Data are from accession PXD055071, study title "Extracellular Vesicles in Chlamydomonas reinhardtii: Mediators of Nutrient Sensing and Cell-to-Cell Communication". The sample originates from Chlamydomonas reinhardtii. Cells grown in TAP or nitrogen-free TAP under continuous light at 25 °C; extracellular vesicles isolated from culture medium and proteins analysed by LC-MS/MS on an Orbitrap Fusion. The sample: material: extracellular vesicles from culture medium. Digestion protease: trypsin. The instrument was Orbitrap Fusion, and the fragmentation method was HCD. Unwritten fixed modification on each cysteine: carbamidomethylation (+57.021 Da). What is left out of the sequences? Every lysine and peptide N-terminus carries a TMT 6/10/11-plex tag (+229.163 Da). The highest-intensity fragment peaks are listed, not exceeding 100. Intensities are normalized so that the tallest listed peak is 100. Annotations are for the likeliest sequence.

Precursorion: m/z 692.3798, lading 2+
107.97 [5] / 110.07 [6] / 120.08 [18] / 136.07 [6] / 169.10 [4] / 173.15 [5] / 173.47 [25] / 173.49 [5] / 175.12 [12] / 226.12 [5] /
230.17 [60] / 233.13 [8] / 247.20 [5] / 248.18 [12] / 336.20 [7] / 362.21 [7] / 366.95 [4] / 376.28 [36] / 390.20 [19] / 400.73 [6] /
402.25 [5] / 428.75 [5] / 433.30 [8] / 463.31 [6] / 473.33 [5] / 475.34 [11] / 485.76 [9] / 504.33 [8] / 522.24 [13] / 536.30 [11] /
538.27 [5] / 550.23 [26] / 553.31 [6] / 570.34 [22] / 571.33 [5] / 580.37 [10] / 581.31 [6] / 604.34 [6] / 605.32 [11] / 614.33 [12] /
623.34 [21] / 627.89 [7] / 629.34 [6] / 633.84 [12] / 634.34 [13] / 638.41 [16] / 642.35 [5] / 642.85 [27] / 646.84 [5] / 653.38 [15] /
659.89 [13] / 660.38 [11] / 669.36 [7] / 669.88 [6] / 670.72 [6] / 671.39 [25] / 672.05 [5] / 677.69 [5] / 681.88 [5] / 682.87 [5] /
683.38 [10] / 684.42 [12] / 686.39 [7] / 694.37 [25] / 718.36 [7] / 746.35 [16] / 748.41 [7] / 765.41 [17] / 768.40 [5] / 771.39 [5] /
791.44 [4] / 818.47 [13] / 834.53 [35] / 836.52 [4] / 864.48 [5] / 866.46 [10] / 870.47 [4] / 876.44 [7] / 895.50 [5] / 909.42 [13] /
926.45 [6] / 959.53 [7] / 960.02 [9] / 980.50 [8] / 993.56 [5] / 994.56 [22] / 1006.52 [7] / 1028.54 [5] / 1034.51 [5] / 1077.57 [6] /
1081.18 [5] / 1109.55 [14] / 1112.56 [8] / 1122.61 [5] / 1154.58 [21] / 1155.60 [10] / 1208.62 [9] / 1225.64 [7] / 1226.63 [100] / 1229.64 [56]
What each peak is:
y2 +KV	475.34
y3 +Y	638.41
y5 +PV	834.53
y6 +C	994.56
b1 +C	390.20
b2 +C	550.23
b4 +PV	746.35
b5 +Y	909.42
b6++ +K	633.84
a1	362.21
a2	522.24
a4	718.36
precursor-H2O++	683.38
immonium Y	136.07
whole tag	230.17
b6++ isotope	634.34
Top hit: CCPVYKV
Estimated confidence: good, 95%
Other contenders: nothing close
PTMs: only the fixed ones
Calculated monoisotopic mass: 1382.7456 Da
Error: -0.4 ppm
Bond coverage: 5 of 6
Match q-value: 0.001
Protein's organism: Chlamydomonas reinhardtii
Residues the ladder does not order: P3-V4